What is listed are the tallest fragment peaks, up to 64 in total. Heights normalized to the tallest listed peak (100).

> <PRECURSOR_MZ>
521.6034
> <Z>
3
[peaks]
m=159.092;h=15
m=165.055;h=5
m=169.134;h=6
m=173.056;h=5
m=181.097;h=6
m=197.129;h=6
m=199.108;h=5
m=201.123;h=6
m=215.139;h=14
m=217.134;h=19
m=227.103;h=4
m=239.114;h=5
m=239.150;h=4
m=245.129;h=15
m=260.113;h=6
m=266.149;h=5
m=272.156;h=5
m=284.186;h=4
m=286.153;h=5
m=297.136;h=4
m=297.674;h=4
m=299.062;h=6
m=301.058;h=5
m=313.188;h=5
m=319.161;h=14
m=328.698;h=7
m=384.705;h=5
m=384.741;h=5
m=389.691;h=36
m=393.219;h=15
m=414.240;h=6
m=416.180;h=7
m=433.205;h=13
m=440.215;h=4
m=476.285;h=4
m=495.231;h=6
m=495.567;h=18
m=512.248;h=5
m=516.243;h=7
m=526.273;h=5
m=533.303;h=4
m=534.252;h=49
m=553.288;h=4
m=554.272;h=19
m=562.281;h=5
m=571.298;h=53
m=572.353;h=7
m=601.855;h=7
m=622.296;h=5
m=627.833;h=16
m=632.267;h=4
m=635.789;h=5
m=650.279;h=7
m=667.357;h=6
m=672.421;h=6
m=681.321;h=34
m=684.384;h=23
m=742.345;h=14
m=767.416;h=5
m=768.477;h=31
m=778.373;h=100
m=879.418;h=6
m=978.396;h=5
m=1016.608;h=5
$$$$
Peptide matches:
- KQQWITPFTNGDK (0.99)
Mods: none
Calculated monoisotopic mass: 1561.7889 Da
Error: -0.3 ppm
Explained intensity: 67%
Bonds covered: 7 of 12
Source protein: Short-chain specific acyl-CoA dehydrogenase, mitochondrial (Acads, Q07417)
Protein positions: 136-148
Taxon: Mus musculus
Precursor neutral mass: 1561.788 Da
Fragment matches:
* 319.161 = y3
* 433.205 = y4
* 534.252 = y5
* 681.321 = y6
* 778.373 = y7
* 389.691 = y7^2+
* 879.418 = y8
* 440.215 = y8^2+
* 571.298 = b4
* 286.153 = b4^2+
* 684.384 = b5
* 393.219 = b6^2+
* 416.180 = y4-17
* 516.243 = y5-18
* 239.150 = b2-18
* 553.288 = b4-18
* 554.272 = b4-17
* 667.357 = b5-17
* 767.416 = b6-18
* 384.705 = b6-17^2+
* 173.056 = internal-GD
* 181.097 = internal-TP-18
* 197.129 = internal-IT-18
* 199.108 = internal-TP
* 215.139 = internal-IT
* 217.134 = internal-PF-28
* 245.129 = internal-PF
* 632.267 = internal-PFTNGD
* 159.092 = W immonium

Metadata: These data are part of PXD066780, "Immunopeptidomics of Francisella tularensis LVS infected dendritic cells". Prep note: protease digestion skipped. Note that the instrument was Q Exactive.